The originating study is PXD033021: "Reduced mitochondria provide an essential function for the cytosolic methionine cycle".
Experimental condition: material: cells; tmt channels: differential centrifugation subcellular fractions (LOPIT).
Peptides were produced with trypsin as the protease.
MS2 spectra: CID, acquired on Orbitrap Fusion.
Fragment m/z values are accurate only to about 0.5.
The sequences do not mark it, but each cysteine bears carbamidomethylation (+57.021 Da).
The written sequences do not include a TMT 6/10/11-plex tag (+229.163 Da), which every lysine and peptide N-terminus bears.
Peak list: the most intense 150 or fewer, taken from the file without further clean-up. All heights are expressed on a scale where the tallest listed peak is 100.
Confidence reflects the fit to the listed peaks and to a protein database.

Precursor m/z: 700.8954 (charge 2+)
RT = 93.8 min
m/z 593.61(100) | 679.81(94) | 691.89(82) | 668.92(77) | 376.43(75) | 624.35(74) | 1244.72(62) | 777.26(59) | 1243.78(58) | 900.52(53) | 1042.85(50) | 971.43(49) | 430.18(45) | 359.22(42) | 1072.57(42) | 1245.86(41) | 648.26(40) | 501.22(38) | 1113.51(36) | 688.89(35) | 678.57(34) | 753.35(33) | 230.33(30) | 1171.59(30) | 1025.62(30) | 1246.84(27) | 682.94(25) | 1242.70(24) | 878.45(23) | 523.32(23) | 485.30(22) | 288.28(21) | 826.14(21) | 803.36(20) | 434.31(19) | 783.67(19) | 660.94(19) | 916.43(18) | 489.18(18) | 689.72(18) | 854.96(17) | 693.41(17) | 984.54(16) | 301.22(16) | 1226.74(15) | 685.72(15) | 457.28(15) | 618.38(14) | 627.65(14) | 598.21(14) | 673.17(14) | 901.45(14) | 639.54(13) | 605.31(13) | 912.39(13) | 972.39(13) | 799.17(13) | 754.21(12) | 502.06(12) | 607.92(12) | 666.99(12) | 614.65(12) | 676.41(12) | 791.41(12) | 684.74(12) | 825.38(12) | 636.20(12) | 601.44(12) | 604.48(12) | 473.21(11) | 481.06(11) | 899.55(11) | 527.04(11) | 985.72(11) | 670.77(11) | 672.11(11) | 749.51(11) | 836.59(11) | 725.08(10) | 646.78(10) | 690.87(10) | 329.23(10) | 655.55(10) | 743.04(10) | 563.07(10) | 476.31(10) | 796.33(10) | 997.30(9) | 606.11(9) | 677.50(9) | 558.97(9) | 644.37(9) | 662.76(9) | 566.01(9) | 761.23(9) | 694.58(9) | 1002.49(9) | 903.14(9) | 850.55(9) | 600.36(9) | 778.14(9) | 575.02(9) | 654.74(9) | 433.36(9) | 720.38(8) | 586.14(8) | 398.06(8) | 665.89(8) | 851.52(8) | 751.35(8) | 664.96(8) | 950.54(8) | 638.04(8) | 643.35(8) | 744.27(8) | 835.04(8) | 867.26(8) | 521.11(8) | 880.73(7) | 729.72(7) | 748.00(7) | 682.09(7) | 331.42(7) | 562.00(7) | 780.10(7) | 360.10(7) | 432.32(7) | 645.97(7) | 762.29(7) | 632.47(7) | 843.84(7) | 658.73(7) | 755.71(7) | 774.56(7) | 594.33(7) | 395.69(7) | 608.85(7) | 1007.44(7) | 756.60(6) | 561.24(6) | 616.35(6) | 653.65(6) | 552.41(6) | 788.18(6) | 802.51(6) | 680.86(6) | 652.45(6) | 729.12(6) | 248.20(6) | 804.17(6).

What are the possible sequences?
EAAQGREAALR
Estimated probability: 98%

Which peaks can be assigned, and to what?
288.28,y2
359.22,y3
360.10,y3 isotope
430.18,y4 or b2
473.21,a3
501.22,b3
502.06,b3 isotope
691.89,precursor-H2O 2+
825.38,b6-NH3
900.52,y8
901.45,y8 isotope
971.43,y9
972.39,y9 isotope
1113.51,b9

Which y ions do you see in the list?
y2, y3, y8 and y9.